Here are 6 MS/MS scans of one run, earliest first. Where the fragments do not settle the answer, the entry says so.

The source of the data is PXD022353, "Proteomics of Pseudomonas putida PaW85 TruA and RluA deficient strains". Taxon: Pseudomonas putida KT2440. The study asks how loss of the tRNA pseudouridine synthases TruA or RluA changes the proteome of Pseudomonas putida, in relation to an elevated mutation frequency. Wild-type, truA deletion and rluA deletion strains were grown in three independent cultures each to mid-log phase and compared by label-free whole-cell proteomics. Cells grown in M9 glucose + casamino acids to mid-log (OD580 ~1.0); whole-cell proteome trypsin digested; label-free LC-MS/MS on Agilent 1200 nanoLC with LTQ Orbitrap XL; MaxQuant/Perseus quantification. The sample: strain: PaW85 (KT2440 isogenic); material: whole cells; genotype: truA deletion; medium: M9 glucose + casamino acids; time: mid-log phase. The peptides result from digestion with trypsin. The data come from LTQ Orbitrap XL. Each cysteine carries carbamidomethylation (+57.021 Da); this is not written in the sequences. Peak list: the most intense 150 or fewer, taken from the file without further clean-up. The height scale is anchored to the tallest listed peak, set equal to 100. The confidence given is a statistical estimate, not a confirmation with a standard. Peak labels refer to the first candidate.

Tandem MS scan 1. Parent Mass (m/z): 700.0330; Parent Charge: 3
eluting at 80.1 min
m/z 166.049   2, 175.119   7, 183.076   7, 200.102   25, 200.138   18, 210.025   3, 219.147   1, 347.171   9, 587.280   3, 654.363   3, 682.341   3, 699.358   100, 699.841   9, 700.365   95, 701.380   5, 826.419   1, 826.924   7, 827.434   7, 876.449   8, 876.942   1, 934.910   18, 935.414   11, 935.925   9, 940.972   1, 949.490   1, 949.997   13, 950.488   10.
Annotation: 183.076: b2-NH3 | 200.102: b2 | 347.171: b3 | 654.363: y5 | 826.924: y14(2+) | 876.449: y15(2+) | 940.972: y16-H2O(2+) | 949.997: y16(2+)
Best candidate: AQFVSTVKN(deam)HTMVHEQLK
Confidence: 50%

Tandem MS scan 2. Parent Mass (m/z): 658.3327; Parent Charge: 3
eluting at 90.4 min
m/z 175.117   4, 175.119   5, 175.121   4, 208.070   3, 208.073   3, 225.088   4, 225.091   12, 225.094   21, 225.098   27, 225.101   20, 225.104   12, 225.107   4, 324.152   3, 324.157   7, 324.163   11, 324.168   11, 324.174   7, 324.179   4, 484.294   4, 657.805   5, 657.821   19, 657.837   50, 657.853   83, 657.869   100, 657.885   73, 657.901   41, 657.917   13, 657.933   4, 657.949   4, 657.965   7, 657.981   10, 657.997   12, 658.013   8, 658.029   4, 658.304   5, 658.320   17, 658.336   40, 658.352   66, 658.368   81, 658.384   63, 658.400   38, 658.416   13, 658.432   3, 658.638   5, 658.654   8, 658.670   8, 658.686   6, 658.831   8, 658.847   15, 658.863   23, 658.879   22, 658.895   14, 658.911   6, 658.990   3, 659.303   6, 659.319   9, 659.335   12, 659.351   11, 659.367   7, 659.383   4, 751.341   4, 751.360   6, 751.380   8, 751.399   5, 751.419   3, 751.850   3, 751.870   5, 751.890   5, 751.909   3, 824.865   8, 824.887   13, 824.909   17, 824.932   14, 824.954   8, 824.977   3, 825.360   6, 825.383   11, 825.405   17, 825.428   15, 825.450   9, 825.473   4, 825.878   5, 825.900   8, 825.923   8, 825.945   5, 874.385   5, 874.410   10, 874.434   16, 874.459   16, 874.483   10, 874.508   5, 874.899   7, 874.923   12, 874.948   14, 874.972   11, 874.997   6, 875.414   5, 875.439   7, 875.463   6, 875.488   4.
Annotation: 175.119: y1 | 225.098: b2 | 324.168: b3 | 657.997: p(3+) | 751.380: y13(2+) | 824.909: y14(2+) | 874.459: y15(2+)
Best candidate: SHVFGWKAEEAVENGRR picked at isotope +1
Confidence: 85%

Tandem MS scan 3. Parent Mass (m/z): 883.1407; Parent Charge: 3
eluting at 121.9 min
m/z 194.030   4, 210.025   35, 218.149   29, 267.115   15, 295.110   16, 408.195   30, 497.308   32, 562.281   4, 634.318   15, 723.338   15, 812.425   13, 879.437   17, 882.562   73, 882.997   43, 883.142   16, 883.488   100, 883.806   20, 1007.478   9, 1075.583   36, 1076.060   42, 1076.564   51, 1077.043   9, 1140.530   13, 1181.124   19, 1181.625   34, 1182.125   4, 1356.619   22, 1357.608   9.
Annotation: 218.149: y2 | 497.308: b5 | 562.281: y5 | 812.425: y7 | 883.142: p(3+) | 1076.060: y22(2+) | 1076.564: y22(2+) iso1 | 1181.124: y24(2+) | 1181.625: y24(2+) iso1 | 1182.125: y24(2+) iso2
Best candidate: SAKPIPVIAGTGANSTAEAVHLTQN(deam)AK
Confidence: 55%

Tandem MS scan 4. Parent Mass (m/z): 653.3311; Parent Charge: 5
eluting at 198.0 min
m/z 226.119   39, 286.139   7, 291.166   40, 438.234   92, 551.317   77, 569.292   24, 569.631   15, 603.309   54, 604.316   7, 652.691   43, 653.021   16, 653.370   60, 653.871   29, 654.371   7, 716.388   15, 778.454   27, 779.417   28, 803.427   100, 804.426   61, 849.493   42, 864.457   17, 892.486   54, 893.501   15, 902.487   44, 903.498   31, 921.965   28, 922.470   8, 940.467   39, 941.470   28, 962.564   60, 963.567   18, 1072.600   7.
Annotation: 286.139: b3 | 291.166: y3 | 438.234: y4 | 551.317: y5 | 892.486: y9
Best candidate: VGEQICKDLHDKNPVVFCVMNGGLIFSGK picked at isotope +1
Confidence: 60%

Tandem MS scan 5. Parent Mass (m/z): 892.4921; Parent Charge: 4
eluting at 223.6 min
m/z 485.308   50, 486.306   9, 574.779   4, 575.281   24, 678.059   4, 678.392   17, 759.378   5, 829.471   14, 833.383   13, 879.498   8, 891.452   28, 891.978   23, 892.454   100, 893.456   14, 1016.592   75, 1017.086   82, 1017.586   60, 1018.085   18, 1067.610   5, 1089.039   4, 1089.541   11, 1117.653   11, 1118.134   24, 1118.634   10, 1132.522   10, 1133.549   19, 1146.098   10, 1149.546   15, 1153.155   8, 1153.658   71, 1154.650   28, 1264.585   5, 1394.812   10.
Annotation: 485.308: y4 | 486.306: y4 iso1 | 575.281: b11(2+) | 678.059: y19(3+) | 759.378: b15-H2O(2+) | 829.471: y8 | 833.383: b8-H2O | 1016.592: y19(2+) | 1017.086: y19(2+) iso1 | 1017.586: y19(2+) iso2 | 1018.085: y19(2+) iso3 | 1117.653: y21(2+) | 1132.522: b11-NH3 | 1149.546: b11 | 1153.155: y22(2+) | 1153.658: y11 | 1394.812: y13
Best candidate: Q(deam)VGDHLAELGQLATTPEANIIKLPNISASVPQLK
Confidence: 35%
Runners-up: QVGDHLAELGQ(deam)LATTPEANIIKLPNISASVPQLK (confidence 15%)

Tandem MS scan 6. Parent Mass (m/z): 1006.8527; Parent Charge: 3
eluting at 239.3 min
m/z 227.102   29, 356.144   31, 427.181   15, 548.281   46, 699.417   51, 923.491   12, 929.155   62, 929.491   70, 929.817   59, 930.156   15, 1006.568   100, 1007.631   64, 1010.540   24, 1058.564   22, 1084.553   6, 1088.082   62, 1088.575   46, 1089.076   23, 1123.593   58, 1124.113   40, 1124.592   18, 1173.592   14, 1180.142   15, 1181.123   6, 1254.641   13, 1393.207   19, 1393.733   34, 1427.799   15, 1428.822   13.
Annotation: 356.144: int PEE | 427.181: int PEEA | 929.155: y29(3+) | 929.491: y29(3+) iso1 | 929.817: y29(3+) iso2 | 930.156: y29(3+) iso3 | 1084.553: y11 | 1088.082: y23(2+) | 1088.575: y23(2+) iso1 | 1089.076: y23(2+) iso2 | 1123.593: y24(2+) | 1180.142: y25(2+) | 1254.641: y13 | 1393.207: y29(2+)
Best candidate: MTPEEALAGVTVHAATALGLGDSHGSLQVGK picked at isotope +1
Confidence: 60%